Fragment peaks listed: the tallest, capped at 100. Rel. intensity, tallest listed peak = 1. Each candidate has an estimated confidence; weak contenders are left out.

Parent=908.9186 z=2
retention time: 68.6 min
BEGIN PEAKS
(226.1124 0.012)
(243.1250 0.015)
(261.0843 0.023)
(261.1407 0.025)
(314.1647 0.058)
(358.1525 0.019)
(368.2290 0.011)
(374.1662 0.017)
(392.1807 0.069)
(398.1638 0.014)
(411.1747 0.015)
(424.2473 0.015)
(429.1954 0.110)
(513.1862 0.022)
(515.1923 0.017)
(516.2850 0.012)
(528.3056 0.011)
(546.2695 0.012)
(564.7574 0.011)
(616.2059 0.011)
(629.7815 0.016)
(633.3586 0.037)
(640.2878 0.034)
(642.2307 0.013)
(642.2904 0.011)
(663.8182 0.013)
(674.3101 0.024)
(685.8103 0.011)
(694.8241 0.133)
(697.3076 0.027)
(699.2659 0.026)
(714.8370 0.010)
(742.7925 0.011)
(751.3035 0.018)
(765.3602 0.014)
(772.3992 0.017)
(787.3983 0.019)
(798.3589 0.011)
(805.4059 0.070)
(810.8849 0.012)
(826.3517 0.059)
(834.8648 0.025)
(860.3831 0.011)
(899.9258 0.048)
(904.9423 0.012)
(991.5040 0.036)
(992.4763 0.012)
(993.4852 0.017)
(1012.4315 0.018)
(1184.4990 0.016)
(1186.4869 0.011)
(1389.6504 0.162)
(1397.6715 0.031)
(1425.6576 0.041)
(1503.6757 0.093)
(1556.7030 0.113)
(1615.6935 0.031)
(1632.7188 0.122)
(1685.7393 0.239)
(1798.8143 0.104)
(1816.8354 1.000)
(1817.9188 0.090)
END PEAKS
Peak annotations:
261.1407 y2
392.1807 y3
633.3586 y5
805.4059 y7
991.5040 y8
694.8241 y12++
1503.6757 y13
1632.7188 y14
314.1647 b3
429.1954 b4
640.2878 b6
697.3076 b7
826.3517 b8
1012.4315 b9
1184.4990 b11
1425.6576 b13
1556.7030 b14
1685.7393 b15
374.1662 y3-H2O
787.3983 y7-H2O
685.8103 y12-H2O++
1615.6935 y14-NH3
834.8648 b15-NH3++
798.3589 a8
899.9258 p-H2O++
1816.8354 p
398.1638 PNGE internal
Likeliest peptide: ALEDPNGEWGDKIMEL - confident
Precursor mass error: -6.7 ppm | Matched intensity: 75% | Backbone bonds with an ion: 11 of 15 | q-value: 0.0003

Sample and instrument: Cleavage enzyme: trypsin.